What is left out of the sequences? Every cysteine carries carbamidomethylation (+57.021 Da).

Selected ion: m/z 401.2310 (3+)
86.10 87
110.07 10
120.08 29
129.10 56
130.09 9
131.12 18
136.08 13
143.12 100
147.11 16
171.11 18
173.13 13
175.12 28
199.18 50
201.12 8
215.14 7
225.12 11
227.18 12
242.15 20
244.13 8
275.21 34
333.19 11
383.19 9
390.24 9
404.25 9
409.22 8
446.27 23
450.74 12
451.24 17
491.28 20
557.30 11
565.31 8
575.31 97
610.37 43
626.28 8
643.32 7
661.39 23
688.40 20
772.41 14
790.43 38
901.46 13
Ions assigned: 143.12 a2, 86.10 immonium L/I, 129.10 y1-18, 199.18 internal-IL-28, 790.43 y7, 275.21 y2, 661.39 y6, 242.15 internal-LQ, 491.28 y4, 171.11 b2, 451.24 y8-17^2, 147.11 y1, 772.41 y7-18, 901.46 y8-17, 450.74 y8-18^2, 227.18 internal-IL, 130.09 y1-17, 390.24 y3, 244.13 internal-DK, 215.14 internal-LT
Proposed peptides: {"GILQEGLTDKK": 0.99}
Mods: none; Formula: C52H92N14O18; Intensity explained: 59%; Cleavages seen: 7 of 10; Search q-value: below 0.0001; From protein: Cell-cycle-control protein (Translation regulation), putative (TGME49_320430, A0A125YY09); Position in protein: 753-763; Organism: Toxoplasma gondii; Precursor neutral mass: 1200.671 Da; Order not fixed by the main ion series: G1-I2, L3-Q4, G6-L7

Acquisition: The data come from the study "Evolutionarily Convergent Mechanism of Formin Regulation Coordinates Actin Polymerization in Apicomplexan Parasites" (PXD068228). Sample origin: Toxoplasma gondii ME49. Experimental condition: strain: ME49; extract: in-gel tryptic digest. The protein sample was treated with trypsin for digestion. These spectra were measured on Orbitrap Eclipse.